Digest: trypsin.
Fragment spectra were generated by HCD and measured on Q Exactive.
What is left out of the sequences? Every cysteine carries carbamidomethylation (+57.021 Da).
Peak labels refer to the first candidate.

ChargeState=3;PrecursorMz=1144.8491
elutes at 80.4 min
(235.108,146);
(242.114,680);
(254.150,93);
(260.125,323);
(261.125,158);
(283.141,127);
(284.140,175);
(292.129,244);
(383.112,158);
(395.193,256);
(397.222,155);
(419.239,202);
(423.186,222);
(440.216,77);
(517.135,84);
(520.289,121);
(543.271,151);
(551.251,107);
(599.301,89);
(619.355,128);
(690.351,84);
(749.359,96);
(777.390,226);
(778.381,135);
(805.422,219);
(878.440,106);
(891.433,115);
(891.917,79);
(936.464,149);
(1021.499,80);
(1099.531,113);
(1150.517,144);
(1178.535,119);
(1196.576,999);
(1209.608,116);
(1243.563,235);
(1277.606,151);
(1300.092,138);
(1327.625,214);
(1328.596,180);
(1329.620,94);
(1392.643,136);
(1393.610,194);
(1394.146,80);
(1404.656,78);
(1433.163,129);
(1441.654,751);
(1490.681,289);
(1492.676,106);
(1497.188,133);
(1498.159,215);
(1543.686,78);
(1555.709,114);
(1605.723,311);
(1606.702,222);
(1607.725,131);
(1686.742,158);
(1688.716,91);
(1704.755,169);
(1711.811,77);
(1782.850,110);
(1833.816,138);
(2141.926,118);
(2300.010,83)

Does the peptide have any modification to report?
None to report.

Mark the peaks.
1196.576: y10; 1441.654: y24^2+; 242.114: b3-H2O; 260.125: b3; 1605.723: y13; 1490.681: y12; 395.193: a4; 292.129: internal-YQ; 1243.563: y21^2+; 423.186: b4; 805.422: y7; 1327.625: y11; 419.239: y3; 284.140: internal-PW; 1704.755: y14; 1686.742: y14-H2O; 261.125: internal-PY; 397.222: internal-PWL; 936.464: y8; 235.108: internal-AY; 1150.517: y20^2+; 1833.816: y15; 1300.092: y22^2+; 1497.188: y25-NH3^2+; 1433.163: y24-NH3^2+; 619.355: y5; 520.289: y4; 2141.926: y18; 1099.531: y9; 551.251: b5; 2300.010: y20

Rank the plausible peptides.
STAYQPWLWSAGNHEVDYMPYMGEVTPFR
Confidence: 99%

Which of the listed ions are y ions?
y3, y4, y5, y7, y8, y9, y10, y11, y12, y13, y14, y15, y18, y20, y21, y22 and y24.

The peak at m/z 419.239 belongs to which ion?
m/z 419.239 is assigned as y3, that is, the last 3 residues (PFR), charge 1+.

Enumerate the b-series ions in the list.
b3, b4 and b5.

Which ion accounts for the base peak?
That peak, m/z 1196.576, is y10: the last 10 residues (PYMGEVTPFR), charge 1+.